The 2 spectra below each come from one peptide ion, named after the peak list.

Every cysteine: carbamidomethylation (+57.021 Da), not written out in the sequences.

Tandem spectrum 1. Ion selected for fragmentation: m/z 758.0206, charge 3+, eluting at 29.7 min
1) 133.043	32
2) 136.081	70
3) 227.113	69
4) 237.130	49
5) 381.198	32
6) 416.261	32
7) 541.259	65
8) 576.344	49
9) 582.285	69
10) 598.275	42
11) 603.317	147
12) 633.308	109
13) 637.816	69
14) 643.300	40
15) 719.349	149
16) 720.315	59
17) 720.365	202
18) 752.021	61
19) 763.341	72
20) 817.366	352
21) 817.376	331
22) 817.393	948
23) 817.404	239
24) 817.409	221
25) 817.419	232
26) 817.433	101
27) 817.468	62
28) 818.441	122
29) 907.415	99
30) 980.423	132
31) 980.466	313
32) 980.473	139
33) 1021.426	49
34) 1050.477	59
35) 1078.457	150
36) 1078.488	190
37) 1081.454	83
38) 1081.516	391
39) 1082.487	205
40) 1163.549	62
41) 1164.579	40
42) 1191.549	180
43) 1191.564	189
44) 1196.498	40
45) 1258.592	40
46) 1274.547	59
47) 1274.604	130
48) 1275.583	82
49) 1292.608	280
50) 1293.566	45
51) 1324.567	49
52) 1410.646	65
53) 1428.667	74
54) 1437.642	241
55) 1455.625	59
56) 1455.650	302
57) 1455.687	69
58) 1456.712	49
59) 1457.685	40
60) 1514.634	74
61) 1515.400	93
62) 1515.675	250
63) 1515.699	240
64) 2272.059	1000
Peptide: SRYPVCGSNGITYPSGCQLR - 90%
Mass error: -5.5 ppm | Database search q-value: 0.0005
Peak annotations:
1) 133.043	32 "imm. C(cam)"
2) 136.081	70 "?"
3) 227.113	69 "b2-NH3+"
4) 237.130	49 "?"
5) 381.198	32 "?"
6) 416.261	32 "y3+"
7) 541.259	65 "y9++"
8) 576.344	49 "?"
9) 582.285	69 "?"
10) 598.275	42 "?"
11) 603.317	147 "b5+"
12) 633.308	109 "y5+"
13) 637.816	69 "?"
14) 643.300	40 "?"
15) 719.349	149 "?"
16) 720.315	59 "?"
17) 720.365	202 "?"
18) 752.021	61 "p-H2O+++"
19) 763.341	72 "b6+"
20) 817.366	352 "?"
21) 817.376	331 "?"
22) 817.393	948 "?"
23) 817.404	239 "y7+"
24) 817.409	221 "?"
25) 817.419	232 "?"
26) 817.433	101 "?"
27) 817.468	62 "?"
28) 818.441	122 "?"
29) 907.415	99 "b8+"
30) 980.423	132 "?"
31) 980.466	313 "y8+"
32) 980.473	139 "?"
33) 1021.426	49 "?"
34) 1050.477	59 "a10+"
35) 1078.457	150 "?"
36) 1078.488	190 "b10+"
37) 1081.454	83 "?"
38) 1081.516	391 "y9+"
39) 1082.487	205 "?"
40) 1163.549	62 "?"
41) 1164.579	40 "?"
42) 1191.549	180 "?"
43) 1191.564	189 "b11+"
44) 1196.498	40 "?"
45) 1258.592	40 "?"
46) 1274.547	59 "?"
47) 1274.604	130 "b12-H2O+"
48) 1275.583	82 "b12-NH3+"
49) 1292.608	280 "b12+"
50) 1293.566	45 "?"
51) 1324.567	49 "?"
52) 1410.646	65 "?"
53) 1428.667	74 "?"
54) 1437.642	241 "b13-H2O+"
55) 1455.625	59 "?"
56) 1455.650	302 "b13+"
57) 1455.687	69 "?"
58) 1456.712	49 "?"
59) 1457.685	40 "?"
60) 1514.634	74 "?"
61) 1515.400	93 "?"
62) 1515.675	250 "?"
63) 1515.699	240 "?"
64) 2272.059	1000 "p+"

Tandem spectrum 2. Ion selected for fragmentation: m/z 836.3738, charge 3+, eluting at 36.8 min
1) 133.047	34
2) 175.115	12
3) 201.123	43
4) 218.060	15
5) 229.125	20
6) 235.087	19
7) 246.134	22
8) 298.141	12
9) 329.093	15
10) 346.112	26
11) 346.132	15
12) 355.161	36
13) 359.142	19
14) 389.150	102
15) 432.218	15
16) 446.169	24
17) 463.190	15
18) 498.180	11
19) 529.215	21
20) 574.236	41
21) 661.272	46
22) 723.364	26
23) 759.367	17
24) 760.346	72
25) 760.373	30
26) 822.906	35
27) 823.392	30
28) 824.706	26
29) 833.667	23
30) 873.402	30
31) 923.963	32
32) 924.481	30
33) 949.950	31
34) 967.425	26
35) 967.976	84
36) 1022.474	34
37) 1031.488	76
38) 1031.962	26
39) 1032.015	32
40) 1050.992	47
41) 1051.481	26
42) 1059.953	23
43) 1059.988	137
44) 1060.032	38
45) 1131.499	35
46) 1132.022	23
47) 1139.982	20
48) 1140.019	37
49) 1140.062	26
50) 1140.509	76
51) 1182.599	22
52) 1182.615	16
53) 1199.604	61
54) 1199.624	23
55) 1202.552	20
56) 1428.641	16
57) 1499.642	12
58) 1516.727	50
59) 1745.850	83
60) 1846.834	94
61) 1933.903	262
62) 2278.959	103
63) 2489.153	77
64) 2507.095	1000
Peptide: DLCGQSTTQAMDQYTFELSRR - 90%
Mass error: -8.8 ppm | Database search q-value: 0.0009
Peak annotations:
1) 133.047	34 "?"
2) 175.115	12 "?"
3) 201.123	43 "a2+"
4) 218.060	15 "?"
5) 229.125	20 "?"
6) 235.087	19 "?"
7) 246.134	22 "?"
8) 298.141	12 "?"
9) 329.093	15 "?"
10) 346.112	26 "?"
11) 346.132	15 "?"
12) 355.161	36 "?"
13) 359.142	19 "?"
14) 389.150	102 "b3+"
15) 432.218	15 "?"
16) 446.169	24 "b4+"
17) 463.190	15 "?"
18) 498.180	11 "?"
19) 529.215	21 "?"
20) 574.236	41 "b5+"
21) 661.272	46 "b6+"
22) 723.364	26 "?"
23) 759.367	17 "?"
24) 760.346	72 "y19+++"
25) 760.373	30 "?"
26) 822.906	35 "y13++"
27) 823.392	30 "?"
28) 824.706	26 "?"
29) 833.667	23 "?"
30) 873.402	30 "y14++"
31) 923.963	32 "?"
32) 924.481	30 "?"
33) 949.950	31 "?"
34) 967.425	26 "?"
35) 967.976	84 "?"
36) 1022.474	34 "y17-H2O++"
37) 1031.488	76 "y17++"
38) 1031.962	26 "?"
39) 1032.015	32 "?"
40) 1050.992	47 "y18-H2O++"
41) 1051.481	26 "y18-NH3++"
42) 1059.953	23 "?"
43) 1059.988	137 "y18++"
44) 1060.032	38 "?"
45) 1131.499	35 "y19-NH3++"
46) 1132.022	23 "?"
47) 1139.982	20 "?"
48) 1140.019	37 "y19++"
49) 1140.062	26 "?"
50) 1140.509	76 "?"
51) 1182.599	22 "y9-NH3+"
52) 1182.615	16 "?"
53) 1199.604	61 "?"
54) 1199.624	23 "y9+"
55) 1202.552	20 "?"
56) 1428.641	16 "y11-NH3+"
57) 1499.642	12 "?"
58) 1516.727	50 "y12+"
59) 1745.850	83 "y14+"
60) 1846.834	94 "?"
61) 1933.903	262 "y16+"
62) 2278.959	103 "?"
63) 2489.153	77 "?"
64) 2507.095	1000 "?"

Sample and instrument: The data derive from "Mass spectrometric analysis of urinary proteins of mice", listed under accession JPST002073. The sample was taken from Mus musculus. The study identifies urinary proteins that rise when proximal tubular endocytic uptake via megalin is lost. Urine from conditional megalin knockout mice was compared with control mice, and urine from cilastatin-treated C57BL/6J mice with vehicle-treated mice, with four mice per group and two injections per sample. Enzyme: trypsin. The instrument was TripleTOF 5600.